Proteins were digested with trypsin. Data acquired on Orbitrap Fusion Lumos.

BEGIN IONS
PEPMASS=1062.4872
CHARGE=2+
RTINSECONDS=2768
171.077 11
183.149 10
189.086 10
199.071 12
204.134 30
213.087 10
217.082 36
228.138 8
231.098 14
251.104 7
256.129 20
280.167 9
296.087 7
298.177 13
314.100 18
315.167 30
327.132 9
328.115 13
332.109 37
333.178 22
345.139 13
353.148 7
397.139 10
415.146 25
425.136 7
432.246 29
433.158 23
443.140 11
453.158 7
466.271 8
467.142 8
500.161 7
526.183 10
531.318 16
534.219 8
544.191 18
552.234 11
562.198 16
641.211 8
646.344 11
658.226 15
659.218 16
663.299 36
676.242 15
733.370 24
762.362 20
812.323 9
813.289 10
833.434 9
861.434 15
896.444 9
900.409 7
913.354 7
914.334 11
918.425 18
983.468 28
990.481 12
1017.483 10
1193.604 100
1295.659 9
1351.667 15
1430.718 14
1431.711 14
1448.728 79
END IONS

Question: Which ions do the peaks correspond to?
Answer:
- 204.134: y2+
- 531.318: y5+
- 646.344: y6+
- 733.370: y7+
- 896.444: y8+
- 983.468: y9+
- 1193.604: y11+
- 1351.667: y13+
- 1448.728: y14+
- 217.082: b2+
- 332.109: b3+
- 433.158: b4+
- 562.198: b5+
- 676.242: b6+
- 1430.718: y14-H2O+
- 1431.711: y14-NH3+
- 199.071: b2-H2O+
- 314.100: b3-H2O+
- 415.146: b4-H2O+
- 544.191: b5-H2O+
- 658.226: b6-H2O+
- 659.218: b6-NH3+
- 813.289: b8-NH3+
- 913.354: b9-H2O+
- 914.334: b9-NH3+
- 189.086: a2+
- 213.087: TE-H2O internal
- 231.098: TE internal
- 251.104: SY internal
- 256.129: PGT internal
- 280.167: PLS-H2O internal
- 298.177: PLS internal
- 327.132: TEN-H2O internal
- 345.139: TEN internal
- 663.299: PLSYSN[+0.9840] internal

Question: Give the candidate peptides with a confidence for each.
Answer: {"TDDTENPGTPLSYSN[+0.9840]IVDGK": "secure, 98%"}

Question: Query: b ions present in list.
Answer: b2, b3, b4, b5 and b6.